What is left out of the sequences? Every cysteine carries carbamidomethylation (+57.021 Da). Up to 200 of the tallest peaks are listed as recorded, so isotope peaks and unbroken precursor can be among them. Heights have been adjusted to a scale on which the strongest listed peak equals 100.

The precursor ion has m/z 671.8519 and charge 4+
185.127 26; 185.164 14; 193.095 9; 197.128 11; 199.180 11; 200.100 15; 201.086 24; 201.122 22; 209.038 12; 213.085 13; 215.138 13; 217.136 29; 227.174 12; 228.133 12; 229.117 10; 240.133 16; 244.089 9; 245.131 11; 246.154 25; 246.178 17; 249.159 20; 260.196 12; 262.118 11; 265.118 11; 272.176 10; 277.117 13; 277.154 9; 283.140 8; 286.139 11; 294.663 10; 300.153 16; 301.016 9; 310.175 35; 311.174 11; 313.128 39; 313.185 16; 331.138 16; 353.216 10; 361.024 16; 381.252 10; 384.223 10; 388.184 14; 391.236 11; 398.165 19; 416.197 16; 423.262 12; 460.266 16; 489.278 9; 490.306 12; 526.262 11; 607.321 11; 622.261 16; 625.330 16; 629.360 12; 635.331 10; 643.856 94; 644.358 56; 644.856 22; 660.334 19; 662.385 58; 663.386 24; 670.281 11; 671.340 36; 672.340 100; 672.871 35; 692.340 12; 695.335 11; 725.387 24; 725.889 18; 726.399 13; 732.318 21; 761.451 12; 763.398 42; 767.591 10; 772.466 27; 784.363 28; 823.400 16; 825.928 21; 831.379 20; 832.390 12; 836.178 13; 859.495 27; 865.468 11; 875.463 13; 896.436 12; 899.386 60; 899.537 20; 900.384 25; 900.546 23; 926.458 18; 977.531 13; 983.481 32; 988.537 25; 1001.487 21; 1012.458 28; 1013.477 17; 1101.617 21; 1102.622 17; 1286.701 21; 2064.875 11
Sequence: AIQAFEYLVAEYPGNEKVPAALYK (90%)
Mass error: -4.2 ppm; Matched intensity: 28%; Cleavages seen: 11 of 23; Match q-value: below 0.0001; From protein: Putative Tol-Pal system protein YbgF (NITMOv2_3693, A0A0K2GGJ8); Neutral mass: 2683.378 Da; Order taken from the database: A1-I2, F5-E6, L8-E11, P13-K17, P19-A21, Y23-K24
Fragment assignments:
185.13  b2
240.13  internal-PAA
300.15  internal-VAE
310.18  y2
313.19  b3
353.22  internal-PAAL
384.22  b4
398.17  internal-PGNE
423.26  y3
526.26  internal-PGNEK
625.33  internal-PGNEKV
643.86  y12^2
644.36  y12^2 isotope
644.86  y12^2 2nd isotope
660.33  b6
662.39  y6
663.39  y6 isotope
725.39  y13^2
725.89  y13^2 isotope
761.45  y7
823.40  b7
1286.70  y12

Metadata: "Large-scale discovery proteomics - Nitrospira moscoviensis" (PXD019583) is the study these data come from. Sample origin: Nitrospira moscoviensis. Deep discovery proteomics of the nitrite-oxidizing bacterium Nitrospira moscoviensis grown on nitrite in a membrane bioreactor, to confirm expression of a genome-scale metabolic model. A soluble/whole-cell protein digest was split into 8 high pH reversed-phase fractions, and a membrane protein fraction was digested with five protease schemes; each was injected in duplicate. Conditions of this sample: run type: fraction series; strain: M-1; genome: NZ_CP011801.1; material: cells; medium: NOB mineral salts medium with nitrite; setting: membrane bioreactor, steady state; extract: soluble protein fraction, high pH reversed-phase fractionated; fraction: high pH fraction 6. For digestion, trypsin was used. The mass spectrometer was Q Exactive.